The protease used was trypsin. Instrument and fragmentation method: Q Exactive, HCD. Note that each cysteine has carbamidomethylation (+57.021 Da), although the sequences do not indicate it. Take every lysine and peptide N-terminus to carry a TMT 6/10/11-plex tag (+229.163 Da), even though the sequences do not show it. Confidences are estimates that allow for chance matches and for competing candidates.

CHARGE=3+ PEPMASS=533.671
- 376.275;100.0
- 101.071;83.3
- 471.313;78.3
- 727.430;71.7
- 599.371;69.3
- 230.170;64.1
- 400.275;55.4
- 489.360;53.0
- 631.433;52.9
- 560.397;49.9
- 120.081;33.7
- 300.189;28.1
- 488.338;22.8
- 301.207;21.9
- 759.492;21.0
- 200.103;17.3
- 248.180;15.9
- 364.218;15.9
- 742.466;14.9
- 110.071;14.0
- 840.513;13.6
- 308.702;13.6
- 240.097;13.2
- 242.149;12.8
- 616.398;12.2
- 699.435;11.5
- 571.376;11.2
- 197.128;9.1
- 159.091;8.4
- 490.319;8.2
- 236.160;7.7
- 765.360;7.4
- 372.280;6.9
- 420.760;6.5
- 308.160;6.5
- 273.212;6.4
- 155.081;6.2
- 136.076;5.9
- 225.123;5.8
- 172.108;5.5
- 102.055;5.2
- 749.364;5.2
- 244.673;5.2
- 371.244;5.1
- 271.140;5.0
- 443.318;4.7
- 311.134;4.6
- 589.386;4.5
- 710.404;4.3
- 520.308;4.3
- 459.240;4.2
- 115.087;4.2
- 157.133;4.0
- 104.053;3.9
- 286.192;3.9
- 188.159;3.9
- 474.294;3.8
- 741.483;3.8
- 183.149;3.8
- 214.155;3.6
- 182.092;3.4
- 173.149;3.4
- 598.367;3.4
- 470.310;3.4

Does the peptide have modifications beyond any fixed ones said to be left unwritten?
Modifications to report: none.

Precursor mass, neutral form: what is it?
1597.991 Da = 3 × (m/z − 1.00728).

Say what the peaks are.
{"imm Q": 101.071, "internal AQ-28": 172.108, "internal AQ": 200.103, "internal QL-28": 214.155, "intact tag": 230.170, "internal QL": 242.149, "internal QAA": 271.140, "a1": 273.212, "b1": 301.207, "a2": 372.280, "y1": 376.275, "b2": 400.275, "a3": 443.318, "b3": 471.313, "y2": 489.360, "y3": 560.397, "a4": 571.376, "b4": 599.371, "y4": 631.433, "a5": 699.435, "b5-17": 710.404, "b5": 727.430, "y5-17": 742.466, "y5": 759.492, "b6": 840.513}

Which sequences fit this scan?
#1 AVAQQLQAALK: 99%

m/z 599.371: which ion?
Identity of m/z 599.371: b4 - the first 4 residues (AVAQ), charge 1+.

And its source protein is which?
Vinculin (VCL, A0A669ED67), residues 571 to 581.

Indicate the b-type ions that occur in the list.
b1, b2, b3, b4, b5 and b6.

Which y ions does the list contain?
y1, y2, y3, y4 and y5.